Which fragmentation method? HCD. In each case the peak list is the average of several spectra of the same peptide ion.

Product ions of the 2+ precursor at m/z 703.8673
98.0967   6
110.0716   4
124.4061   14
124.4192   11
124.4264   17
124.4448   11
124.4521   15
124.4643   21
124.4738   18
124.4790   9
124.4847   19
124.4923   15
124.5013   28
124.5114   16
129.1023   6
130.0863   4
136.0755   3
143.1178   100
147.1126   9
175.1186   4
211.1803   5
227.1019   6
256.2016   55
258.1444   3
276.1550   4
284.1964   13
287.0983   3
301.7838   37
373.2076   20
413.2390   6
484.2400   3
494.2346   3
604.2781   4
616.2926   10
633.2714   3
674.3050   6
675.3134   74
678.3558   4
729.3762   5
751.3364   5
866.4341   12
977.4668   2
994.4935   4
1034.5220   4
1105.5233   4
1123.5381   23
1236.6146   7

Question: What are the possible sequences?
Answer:
#1 (cam)-IIEQHINEPEK, very high

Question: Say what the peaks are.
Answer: imm(H) = 110.0716, y1-H2O = 129.1023, y1-NH3 = 130.0863, a1 = 143.1178, y1 = 147.1126, int(EP) = 227.1019, a2 = 256.2016, y2-H2O = 258.1444, y2 = 276.1550, b2 = 284.1964, y3 = 373.2076, b3 = 413.2390, y4-H2O = 484.2400, int(HINE) = 494.2346, y5 = 616.2926, b5 = 678.3558, y6 = 729.3762, y7 = 866.4341, y8-NH3 = 977.4668, y8 = 994.4935, b8 = 1034.5220, y9-H2O = 1105.5233, y9 = 1123.5381, y10 = 1236.6146